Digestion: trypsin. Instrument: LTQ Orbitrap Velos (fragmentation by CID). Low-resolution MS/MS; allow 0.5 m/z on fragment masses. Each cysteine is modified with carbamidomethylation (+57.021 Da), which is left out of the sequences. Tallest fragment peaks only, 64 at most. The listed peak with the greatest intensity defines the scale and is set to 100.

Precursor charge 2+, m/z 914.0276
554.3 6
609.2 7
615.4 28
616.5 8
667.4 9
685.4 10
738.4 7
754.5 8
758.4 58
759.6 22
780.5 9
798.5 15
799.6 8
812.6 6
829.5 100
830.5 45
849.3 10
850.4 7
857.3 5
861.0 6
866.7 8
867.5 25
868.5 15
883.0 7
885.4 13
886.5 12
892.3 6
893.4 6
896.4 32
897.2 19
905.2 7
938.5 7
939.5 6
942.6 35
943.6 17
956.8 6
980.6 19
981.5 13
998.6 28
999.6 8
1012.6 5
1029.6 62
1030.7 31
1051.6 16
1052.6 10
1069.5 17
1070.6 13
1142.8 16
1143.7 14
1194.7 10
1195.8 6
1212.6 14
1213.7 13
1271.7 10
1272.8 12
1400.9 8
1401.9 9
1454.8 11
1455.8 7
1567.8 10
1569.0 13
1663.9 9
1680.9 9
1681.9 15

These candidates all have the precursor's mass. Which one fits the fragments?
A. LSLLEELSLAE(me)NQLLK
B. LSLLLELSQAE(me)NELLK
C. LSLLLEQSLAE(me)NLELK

A, that is, LSLLEELSLAE(me)NQLLK.

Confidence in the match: 0.90
Peak assignments: {"615.4": "y5", "758.4": "y6", "829.5": "y7", "942.6": "y8", "1029.6": "y9", "1142.8": "y10", "1271.7": "y11", "1400.9": "y12", "685.4": "b6", "798.5": "b7", "885.4": "b8", "998.6": "b9", "1069.5": "b10", "1212.6": "b11", "1454.8": "b13", "1567.8": "b14", "1680.9": "b15", "812.6": "y7-NH3", "1012.6": "y9-NH3", "667.4": "b6-H2O", "780.5": "b7-H2O", "867.5": "b8-H2O", "980.6": "b9-H2O", "1051.6": "b10-H2O", "1194.7": "b11-H2O", "1663.9": "b15-NH3", "905.2": "parent-H2O++", "616.5": "y5 13C", "759.6": "y6 13C", "799.6": "b7 13C", "830.5": "y7 13C", "868.5": "b8-H2O 13C", "943.6": "y8 13C", "981.5": "b9-H2O 13C", "999.6": "b9 13C", "1030.7": "y9 13C", "1052.6": "b10-H2O 13C", "1070.6": "b10 13C", "1143.7": "y10 13C", "1195.8": "b11-H2O 13C", "1213.7": "b11 13C", "1401.9": "y12 13C", "1455.8": "b13 13C"}